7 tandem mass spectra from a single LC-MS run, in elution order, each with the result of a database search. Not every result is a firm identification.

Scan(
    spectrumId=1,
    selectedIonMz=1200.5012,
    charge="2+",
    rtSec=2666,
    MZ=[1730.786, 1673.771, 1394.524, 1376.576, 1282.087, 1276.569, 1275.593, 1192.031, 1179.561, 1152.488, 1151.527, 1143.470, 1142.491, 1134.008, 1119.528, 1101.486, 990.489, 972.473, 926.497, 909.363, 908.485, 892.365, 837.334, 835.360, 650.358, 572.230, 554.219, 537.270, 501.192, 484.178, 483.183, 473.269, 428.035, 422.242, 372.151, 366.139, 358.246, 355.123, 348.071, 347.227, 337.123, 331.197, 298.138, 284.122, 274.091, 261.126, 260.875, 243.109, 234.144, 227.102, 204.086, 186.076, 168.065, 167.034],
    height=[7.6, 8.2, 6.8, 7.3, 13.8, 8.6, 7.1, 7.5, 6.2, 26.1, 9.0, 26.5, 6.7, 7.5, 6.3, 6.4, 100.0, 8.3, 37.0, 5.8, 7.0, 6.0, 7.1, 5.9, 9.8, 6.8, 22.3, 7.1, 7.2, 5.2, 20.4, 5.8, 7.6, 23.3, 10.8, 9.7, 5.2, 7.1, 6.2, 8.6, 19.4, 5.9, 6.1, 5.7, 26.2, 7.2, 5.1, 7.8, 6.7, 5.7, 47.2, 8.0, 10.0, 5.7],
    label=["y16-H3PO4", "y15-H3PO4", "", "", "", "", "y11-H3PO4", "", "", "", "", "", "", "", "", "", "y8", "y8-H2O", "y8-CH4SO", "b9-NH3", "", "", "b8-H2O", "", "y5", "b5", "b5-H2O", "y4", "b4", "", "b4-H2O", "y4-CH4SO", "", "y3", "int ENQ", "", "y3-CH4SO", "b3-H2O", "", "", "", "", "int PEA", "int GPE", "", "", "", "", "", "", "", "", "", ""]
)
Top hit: EENQAGPEATTS(+79.97)DPQDLDM(+15.99)KK (tentative, 60%) or EENQAGPEATT(+79.97)SDPQDLDM(+15.99)KK (speculative, 20%) or EENQAGPEAT(+79.97)TSDPQDLDM(+15.99)KK (speculative, 10%)

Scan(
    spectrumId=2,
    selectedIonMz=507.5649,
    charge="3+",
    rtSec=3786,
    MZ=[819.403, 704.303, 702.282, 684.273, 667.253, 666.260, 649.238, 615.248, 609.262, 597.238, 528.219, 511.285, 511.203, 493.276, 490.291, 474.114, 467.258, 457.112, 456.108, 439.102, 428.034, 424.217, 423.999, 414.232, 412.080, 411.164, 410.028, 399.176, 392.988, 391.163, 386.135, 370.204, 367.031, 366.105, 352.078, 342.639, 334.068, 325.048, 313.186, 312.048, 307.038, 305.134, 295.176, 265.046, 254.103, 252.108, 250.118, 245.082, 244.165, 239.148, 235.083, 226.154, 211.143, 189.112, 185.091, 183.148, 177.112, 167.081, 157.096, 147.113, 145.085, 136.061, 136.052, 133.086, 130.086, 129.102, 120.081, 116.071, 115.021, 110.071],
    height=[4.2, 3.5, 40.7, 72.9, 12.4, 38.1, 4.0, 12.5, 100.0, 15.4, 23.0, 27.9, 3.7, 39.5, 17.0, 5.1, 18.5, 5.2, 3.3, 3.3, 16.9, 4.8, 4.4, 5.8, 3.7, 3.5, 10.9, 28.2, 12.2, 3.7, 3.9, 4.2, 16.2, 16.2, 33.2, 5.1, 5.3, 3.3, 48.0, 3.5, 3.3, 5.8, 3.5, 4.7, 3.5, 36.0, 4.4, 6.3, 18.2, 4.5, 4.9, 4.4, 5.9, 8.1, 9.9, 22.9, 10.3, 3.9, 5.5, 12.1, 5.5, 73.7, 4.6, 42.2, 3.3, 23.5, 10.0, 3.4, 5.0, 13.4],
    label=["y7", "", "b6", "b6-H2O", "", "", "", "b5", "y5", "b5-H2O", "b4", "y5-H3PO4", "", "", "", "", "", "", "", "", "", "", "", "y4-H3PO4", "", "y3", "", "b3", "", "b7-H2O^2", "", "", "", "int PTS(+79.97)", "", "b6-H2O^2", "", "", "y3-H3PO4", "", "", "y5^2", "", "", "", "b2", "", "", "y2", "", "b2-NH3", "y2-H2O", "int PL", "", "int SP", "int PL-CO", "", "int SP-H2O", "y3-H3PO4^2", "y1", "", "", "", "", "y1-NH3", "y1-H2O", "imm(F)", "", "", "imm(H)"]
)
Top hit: NHFESSPLPTS(+79.97)PK (firm, 99%)
Modifications: phosphorylation on S11
Calculated mass: 1519.6708 Da
Cleavages seen: 9 of 12
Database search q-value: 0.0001

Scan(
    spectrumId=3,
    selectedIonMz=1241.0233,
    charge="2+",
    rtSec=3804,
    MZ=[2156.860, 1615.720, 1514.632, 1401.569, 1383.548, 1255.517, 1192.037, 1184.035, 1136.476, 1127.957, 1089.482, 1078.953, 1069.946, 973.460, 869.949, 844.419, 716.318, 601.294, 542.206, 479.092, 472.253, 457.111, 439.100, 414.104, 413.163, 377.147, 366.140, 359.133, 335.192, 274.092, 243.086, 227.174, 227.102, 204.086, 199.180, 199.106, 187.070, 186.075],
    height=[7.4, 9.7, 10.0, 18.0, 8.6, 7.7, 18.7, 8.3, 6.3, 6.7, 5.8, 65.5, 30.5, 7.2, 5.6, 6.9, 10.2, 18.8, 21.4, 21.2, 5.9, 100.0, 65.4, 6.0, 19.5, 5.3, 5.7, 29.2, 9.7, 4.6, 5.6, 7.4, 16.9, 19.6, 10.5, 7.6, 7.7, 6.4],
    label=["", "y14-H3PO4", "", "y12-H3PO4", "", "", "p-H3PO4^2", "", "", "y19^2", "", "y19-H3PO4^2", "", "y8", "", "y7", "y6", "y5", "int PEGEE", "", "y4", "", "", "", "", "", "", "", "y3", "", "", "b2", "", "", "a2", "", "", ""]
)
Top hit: LLPEGEETLES(+79.97)DDEKDEHTSK (good, 85%) or LLPEGEET(+79.97)LESDDEKDEHTSK (speculative, 5%)
Modifications: phosphorylation on S11
Calculated mass: 2480.0480 Da
Cleavages seen: 7 of 20

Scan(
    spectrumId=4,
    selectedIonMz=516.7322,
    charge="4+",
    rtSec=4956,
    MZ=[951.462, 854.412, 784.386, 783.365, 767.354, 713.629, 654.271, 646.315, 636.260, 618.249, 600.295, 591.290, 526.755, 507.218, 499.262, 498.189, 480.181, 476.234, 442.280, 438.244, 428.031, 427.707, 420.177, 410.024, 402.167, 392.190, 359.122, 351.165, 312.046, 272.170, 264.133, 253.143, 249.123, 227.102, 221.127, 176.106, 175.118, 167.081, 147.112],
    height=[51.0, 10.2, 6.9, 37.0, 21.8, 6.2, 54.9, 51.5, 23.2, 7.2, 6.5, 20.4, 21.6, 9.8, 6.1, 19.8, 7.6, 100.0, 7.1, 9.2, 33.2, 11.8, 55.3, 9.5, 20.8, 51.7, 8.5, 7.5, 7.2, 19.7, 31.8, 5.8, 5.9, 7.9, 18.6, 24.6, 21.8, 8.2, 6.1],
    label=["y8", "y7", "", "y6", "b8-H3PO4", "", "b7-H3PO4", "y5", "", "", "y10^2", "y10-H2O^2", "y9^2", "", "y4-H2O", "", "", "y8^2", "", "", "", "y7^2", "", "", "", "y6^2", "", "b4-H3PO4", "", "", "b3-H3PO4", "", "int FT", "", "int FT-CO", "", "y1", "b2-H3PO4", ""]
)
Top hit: S(+79.97)PPSSSEIFTPAHEENVR (good, 90%)
Modifications: phosphorylation on S1
Calculated mass: 2062.8997 Da
Cleavages seen: 7 of 17
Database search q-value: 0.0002

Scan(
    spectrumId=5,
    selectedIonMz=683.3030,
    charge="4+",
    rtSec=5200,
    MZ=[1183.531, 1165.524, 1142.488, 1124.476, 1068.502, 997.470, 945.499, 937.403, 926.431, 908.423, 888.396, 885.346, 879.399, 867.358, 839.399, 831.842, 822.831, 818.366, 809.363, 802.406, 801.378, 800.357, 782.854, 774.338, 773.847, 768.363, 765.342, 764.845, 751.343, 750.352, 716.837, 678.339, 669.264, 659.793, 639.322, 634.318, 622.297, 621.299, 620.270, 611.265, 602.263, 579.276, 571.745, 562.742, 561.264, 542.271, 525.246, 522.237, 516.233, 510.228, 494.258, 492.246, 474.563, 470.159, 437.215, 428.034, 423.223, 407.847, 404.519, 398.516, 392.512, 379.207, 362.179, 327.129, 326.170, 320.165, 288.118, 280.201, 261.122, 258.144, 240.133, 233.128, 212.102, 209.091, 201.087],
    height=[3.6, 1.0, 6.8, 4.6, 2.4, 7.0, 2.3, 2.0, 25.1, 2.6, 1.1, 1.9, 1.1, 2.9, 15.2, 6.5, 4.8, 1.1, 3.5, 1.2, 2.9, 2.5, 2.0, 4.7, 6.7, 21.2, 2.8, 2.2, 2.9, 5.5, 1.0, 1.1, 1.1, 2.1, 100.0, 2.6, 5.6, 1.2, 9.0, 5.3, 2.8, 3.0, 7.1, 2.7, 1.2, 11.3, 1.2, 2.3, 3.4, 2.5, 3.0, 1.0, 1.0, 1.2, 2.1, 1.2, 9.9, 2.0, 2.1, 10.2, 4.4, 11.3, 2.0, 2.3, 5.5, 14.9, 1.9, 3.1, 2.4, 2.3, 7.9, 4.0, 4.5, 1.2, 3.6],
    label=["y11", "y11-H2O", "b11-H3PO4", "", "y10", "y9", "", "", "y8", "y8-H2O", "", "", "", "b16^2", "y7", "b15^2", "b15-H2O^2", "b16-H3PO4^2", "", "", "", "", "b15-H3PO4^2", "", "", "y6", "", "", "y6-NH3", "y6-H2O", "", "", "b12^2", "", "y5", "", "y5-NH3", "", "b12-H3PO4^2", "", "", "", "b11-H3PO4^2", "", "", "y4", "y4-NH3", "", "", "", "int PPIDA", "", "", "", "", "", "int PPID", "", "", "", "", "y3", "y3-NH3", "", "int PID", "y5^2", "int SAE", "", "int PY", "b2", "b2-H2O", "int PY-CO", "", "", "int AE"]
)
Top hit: EKTAAC(+57.02)HTSSS(+79.97)PPIDAASAEPYGFR (tentative, 45%) or EKTAAC(+57.02)HTSS(+79.97)SPPIDAASAEPYGFR (speculative, 20%) or EKTAAC(+57.02)HTS(+79.97)SSPPIDAASAEPYGFR (speculative, 15%) or EKT(+79.97)AAC(+57.02)HTSSSPPIDAASAEPYGFR (speculative, 10%)

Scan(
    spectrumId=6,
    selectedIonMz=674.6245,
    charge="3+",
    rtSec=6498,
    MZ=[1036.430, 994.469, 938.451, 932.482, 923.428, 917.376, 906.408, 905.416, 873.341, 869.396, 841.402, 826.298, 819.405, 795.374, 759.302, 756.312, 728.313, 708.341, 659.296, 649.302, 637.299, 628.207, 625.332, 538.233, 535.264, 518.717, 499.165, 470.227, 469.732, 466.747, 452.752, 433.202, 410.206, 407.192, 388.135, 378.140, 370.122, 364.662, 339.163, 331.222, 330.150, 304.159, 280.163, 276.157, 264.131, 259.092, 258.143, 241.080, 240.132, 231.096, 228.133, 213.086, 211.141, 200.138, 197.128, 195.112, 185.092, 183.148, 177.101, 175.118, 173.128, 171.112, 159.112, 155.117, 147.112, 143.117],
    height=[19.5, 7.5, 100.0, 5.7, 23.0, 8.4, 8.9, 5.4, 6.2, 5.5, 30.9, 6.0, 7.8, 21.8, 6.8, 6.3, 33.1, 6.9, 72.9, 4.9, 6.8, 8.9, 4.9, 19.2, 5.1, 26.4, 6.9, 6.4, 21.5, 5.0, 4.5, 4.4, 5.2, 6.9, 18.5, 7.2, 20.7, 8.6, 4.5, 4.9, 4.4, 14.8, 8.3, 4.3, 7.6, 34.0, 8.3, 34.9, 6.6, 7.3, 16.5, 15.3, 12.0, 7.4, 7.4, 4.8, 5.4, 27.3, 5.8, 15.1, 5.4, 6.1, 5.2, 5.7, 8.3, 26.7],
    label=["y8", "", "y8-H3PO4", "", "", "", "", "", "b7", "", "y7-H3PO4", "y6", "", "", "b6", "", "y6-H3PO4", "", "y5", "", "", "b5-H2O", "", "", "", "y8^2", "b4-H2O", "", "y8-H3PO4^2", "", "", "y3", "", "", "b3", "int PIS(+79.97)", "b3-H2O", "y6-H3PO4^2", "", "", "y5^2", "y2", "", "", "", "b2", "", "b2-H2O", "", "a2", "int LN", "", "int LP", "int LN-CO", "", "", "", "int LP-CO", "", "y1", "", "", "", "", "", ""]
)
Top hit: EEEEELNLPIS(+79.97)PEEER (firm, 99%)
Modifications: phosphorylation on S11
Calculated mass: 2020.8514 Da
Cleavages seen: 10 of 15
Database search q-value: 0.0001

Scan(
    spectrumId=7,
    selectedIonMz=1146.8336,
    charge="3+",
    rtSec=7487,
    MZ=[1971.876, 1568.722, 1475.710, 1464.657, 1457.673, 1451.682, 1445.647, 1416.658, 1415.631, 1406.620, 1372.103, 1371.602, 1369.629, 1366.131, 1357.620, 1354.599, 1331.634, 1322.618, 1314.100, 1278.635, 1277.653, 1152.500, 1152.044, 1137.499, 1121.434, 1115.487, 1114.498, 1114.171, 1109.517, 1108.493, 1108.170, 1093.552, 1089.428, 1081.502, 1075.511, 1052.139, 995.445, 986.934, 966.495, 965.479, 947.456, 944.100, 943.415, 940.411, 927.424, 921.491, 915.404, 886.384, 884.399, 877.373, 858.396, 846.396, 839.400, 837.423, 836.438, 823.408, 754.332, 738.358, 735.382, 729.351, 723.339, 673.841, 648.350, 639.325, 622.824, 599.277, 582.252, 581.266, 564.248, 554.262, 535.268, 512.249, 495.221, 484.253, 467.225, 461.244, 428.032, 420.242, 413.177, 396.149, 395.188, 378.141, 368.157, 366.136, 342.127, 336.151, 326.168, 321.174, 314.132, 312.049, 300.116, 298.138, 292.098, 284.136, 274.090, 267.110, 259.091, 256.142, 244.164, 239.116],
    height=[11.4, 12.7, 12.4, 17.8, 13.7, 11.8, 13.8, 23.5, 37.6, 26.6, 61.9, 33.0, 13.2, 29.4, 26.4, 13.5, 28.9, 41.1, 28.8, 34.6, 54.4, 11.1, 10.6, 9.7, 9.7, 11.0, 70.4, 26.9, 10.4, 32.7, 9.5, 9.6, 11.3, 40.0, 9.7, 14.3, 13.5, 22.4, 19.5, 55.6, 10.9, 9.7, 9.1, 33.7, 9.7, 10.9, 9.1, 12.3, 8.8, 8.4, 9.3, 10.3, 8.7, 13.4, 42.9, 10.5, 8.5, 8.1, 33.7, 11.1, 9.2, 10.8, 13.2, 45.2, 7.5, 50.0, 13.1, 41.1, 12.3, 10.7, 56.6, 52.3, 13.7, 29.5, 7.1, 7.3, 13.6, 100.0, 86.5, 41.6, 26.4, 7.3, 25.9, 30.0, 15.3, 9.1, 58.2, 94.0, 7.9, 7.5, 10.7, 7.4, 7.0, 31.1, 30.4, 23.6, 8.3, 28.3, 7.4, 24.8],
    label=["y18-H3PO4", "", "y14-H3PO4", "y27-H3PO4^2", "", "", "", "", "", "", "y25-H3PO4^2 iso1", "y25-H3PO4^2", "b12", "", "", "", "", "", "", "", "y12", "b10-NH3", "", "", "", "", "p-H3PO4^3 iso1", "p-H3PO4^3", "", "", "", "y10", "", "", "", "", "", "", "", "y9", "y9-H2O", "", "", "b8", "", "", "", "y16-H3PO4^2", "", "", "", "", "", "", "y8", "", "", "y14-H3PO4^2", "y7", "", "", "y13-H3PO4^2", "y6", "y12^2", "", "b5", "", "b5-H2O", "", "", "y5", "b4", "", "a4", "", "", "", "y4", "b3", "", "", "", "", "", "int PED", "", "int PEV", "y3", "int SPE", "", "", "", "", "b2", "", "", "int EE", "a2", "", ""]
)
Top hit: WPEVSPEDTQSLSLS(+79.97)EES(+79.97)PSKETSLDVSSK (speculative, 35%) or WPEVSPEDTQS(+79.97)LSLSEES(+79.97)PSKETSLDVSSK (speculative, 30%) or WPEVSPEDTQSLS(+79.97)LSEES(+79.97)PSKETSLDVSSK (speculative, 15%) or WPEVSPEDT(+79.97)QSLSLSEES(+79.97)PSKETSLDVSSK (speculative, 15%)

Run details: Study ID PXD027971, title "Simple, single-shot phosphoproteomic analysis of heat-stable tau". The study covers Macaca mulatta and Rattus norvegicus. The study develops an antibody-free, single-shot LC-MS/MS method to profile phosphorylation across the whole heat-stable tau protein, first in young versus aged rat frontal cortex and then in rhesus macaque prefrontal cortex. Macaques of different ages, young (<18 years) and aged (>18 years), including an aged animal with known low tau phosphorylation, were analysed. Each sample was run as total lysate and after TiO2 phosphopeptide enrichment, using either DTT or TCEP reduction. Sample conditions: material: dorsolateral prefrontal cortex; time: 7 years of age; age group: young; extract: heat-stable fraction, TiO2 phosphopeptide enrichment. Digestion enzyme: trypsin. Data acquired on Q Exactive.